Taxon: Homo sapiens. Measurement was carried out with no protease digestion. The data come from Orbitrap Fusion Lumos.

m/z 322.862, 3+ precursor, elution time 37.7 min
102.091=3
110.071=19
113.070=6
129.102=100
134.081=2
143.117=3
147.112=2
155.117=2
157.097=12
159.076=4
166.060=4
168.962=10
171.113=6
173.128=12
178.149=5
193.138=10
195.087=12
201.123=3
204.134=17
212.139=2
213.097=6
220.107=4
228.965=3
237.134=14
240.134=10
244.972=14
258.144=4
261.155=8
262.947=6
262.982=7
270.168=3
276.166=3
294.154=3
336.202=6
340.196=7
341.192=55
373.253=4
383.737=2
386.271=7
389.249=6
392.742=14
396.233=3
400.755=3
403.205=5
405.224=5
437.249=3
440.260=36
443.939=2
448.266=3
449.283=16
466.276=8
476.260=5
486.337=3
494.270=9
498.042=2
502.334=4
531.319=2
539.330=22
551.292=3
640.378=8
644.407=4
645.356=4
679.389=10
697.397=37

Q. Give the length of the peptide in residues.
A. 10 residues long.

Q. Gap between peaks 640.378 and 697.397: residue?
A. The peaks are 57.019 apart, matching glycine (G) with residue mass 57.021.

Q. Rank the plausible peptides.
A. GVLGTVVHGK
Chance of being right: 0.99

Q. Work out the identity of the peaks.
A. immonium H at 110.071, a2 at 129.102, LG-28 internal at 143.117, y1 at 147.112, b2 at 157.097, GT internal at 159.076, LG internal at 171.113, TV-28 internal at 173.128, HG internal at 195.087, TV internal at 201.123, y2 at 204.134, VH internal at 237.134, GTV-18 internal at 240.134, GTV internal at 258.144, y5^2 at 270.168, VHG internal at 294.154, VVH internal at 336.202, y7-18^2 at 340.196, y3 at 341.192, TVVH internal at 437.249, y4 at 440.260, y5 at 539.330, y6 at 640.378, y7-18 at 679.389, y7 at 697.397
Apparently also in the isolation window: APRAALTRL (3+, m/z 323.54): y3 at 389.249, b4 at 396.233, y4 at 502.334, y6 at 644.407